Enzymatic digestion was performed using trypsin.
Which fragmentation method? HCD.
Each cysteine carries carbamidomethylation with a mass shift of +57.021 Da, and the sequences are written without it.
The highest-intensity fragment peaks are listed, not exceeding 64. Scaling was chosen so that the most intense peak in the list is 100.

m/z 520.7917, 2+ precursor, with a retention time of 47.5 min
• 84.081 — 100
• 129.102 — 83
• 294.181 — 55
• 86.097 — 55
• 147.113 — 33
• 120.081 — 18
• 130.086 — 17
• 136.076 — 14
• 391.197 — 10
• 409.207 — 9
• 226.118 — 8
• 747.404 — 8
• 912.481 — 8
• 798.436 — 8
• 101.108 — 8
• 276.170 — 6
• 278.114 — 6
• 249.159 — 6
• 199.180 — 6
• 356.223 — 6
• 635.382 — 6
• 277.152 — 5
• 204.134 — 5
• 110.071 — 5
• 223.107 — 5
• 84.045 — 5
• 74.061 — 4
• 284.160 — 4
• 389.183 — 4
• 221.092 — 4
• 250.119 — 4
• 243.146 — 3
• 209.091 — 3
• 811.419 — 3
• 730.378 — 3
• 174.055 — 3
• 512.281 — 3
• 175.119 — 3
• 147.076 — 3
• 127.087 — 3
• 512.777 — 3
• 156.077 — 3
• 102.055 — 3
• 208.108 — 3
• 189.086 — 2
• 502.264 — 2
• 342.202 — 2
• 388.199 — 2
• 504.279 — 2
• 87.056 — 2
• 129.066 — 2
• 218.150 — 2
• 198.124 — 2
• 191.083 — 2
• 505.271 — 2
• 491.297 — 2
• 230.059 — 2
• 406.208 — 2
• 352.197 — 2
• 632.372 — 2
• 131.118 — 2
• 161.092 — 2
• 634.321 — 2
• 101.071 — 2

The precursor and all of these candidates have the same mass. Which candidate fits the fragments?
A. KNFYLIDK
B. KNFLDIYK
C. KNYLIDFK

C
Counting the matched b and y ions gives 4 for A, 4 for B and 10 for C.

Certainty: 99%
Fragment assignments:
- y1 +K, 147.11
- y2 +F, 294.18
- y3 +D, 409.21
- y5 +LI, 635.38
- y6 +Y, 798.44
- y7 +N, 912.48
- b2 +KN, 243.15
- b3 +Y, 406.21
- b5 +LI, 632.37
- b6 +D, 747.40
- y1-18, 129.10
- y1-17, 130.09
- y2-18, 276.17
- y2-17, 277.15
- y3-18, 391.20
- y4-18, 504.28
- y4-17, 505.27
- b2-17, 226.12
- b3-18, 388.20
- b3-17, 389.18
- b4-17, 502.26
- b6-17, 730.38
- a1, 101.11
- parent-17^2+, 512.28
- int. NY-28, 250.12
- int. NY, 278.11
- int. LID, 342.20
- imm(K-17), 84.08
- imm(L/I), 86.10
- imm(N), 87.06
- imm(F), 120.08
- imm(Y), 136.08